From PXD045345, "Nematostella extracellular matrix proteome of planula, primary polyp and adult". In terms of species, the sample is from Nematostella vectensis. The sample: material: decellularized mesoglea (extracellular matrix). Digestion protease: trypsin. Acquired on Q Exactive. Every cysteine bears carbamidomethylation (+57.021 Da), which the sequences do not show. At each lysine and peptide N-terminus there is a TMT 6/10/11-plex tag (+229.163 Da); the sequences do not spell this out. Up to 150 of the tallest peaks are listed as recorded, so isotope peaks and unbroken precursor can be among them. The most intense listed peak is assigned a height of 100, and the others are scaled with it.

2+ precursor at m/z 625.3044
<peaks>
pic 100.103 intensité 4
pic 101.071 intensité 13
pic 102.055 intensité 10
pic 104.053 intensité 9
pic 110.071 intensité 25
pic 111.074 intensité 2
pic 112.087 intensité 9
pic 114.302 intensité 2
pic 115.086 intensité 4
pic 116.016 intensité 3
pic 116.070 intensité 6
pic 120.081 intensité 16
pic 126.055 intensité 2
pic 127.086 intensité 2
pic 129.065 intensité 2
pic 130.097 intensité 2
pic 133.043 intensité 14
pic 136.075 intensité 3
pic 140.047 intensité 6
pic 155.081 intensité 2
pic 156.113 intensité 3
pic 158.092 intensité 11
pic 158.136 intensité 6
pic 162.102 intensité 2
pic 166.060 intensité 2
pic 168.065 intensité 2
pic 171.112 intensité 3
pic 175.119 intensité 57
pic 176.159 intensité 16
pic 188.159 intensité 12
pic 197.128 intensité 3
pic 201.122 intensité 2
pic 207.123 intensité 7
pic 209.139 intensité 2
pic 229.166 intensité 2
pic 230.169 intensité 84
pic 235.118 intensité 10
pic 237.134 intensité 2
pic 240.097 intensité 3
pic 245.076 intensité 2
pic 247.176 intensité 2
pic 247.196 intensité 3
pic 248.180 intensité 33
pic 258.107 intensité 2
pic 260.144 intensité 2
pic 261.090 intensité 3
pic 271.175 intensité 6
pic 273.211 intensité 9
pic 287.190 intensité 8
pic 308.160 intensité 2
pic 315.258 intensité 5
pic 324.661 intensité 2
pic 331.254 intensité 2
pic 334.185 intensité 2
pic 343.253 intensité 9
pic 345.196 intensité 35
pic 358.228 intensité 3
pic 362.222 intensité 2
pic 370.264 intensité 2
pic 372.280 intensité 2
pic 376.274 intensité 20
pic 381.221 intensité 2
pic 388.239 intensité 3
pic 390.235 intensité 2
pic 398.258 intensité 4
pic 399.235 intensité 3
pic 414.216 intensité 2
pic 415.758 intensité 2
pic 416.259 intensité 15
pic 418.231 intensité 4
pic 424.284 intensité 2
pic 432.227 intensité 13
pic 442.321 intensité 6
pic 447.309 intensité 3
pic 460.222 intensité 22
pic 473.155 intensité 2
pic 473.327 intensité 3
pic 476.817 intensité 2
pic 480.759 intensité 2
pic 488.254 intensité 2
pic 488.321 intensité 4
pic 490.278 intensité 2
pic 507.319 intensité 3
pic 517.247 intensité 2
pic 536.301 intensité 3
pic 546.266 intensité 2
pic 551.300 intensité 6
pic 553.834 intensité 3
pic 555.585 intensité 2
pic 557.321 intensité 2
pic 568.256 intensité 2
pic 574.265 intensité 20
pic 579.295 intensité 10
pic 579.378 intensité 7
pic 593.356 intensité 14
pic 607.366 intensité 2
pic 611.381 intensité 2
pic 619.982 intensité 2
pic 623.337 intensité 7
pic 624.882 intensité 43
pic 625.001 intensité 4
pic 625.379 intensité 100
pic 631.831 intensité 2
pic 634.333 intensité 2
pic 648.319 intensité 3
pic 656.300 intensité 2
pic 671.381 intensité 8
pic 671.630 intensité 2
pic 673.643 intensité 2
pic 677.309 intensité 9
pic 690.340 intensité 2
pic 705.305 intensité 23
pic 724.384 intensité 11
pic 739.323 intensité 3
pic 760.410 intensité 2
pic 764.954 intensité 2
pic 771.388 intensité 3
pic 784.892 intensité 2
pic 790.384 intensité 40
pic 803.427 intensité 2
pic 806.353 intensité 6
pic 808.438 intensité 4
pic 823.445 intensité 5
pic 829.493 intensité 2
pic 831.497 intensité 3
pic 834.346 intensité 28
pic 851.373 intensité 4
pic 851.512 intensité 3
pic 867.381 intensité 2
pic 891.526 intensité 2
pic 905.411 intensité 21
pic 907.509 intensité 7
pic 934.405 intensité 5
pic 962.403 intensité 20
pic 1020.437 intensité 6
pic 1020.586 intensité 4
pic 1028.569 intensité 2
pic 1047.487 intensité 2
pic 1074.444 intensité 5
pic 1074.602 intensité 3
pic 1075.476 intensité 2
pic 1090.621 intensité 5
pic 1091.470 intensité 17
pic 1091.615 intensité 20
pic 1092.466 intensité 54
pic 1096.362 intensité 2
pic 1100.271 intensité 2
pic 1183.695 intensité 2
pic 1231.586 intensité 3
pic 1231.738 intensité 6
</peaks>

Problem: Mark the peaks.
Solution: 101.071 [Imm-Q], 102.055 [Imm-E], 104.053 [Imm-M], 112.087 [Imm-R-NH3], 158.092 [y1-NH3], 175.119 [y1], 230.169 [tag ion], 271.175 [y2-NH3], 345.196 [b1], 399.235 [y3-NH3], 416.259 [y3], 432.227 [a2], 460.222 [b2], 517.247 [b3], 546.266 [a4], 574.265 [b4], 677.309 [a5], 705.305 [b5], 790.384 [y7], 806.353 [a6], 834.346 [b6], 905.411 [y8], 934.405 [a7], 962.403 [b7]

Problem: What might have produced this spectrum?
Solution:
1. DDGGMEQLR (very strong, 99%)

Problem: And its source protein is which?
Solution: Nuclear pore protein (NEMVEDRAFT_v1g242660, A7S3U8), residues 772 to 780.

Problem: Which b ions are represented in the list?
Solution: b1, b2, b3, b4, b5, b6 and b7.